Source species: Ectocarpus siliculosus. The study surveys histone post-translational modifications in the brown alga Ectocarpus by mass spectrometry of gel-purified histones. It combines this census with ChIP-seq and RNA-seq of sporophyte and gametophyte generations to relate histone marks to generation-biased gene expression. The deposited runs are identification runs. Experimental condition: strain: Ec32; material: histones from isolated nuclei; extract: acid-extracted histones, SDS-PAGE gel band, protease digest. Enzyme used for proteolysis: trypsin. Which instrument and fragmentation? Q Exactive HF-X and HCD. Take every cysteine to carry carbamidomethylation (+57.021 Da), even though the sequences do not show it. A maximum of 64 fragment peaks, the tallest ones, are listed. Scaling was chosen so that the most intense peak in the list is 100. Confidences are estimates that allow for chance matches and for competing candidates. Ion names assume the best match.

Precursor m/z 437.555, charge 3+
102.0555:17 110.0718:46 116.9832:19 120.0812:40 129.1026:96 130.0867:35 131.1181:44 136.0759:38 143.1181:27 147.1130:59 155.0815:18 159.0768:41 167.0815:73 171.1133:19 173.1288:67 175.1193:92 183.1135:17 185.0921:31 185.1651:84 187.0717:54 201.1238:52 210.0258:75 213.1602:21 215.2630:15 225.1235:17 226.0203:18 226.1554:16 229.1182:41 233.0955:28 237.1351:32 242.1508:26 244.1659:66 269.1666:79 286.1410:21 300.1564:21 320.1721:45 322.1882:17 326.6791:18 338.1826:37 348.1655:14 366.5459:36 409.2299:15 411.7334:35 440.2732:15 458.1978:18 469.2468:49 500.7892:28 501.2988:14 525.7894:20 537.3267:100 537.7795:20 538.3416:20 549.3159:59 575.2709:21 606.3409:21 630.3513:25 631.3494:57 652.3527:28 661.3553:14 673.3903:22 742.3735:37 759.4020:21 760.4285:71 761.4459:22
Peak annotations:
m/z 147.1130: y1 +K
m/z 440.2732: y3 +HR
m/z 537.3267: y4 +P
m/z 269.1666: y4 2+
m/z 652.3527: y5 +D
m/z 326.6791: y5 2+
m/z 411.7334: y7 2+ +AV
m/z 469.2468: y8 2+ +D
m/z 525.7894: y9 2+ +L
m/z 129.1026: y1-H2O
m/z 130.0867: y1-NH3
m/z 102.0555: a1
m/z 233.0955: a2
m/z 286.1410: int. DAV
m/z 300.1564: int. LDA
m/z 110.0718: immonium H
Call: EMLDAVDPHRK - 99%
Modified residues: none; Elemental formula: C55H91N17O18S; Matched intensity: 28%; Protein: Haloacid dehalogenase-like hydrolase (Esi_0100_0020, D8LC90); Protein's organism: Ectocarpus siliculosus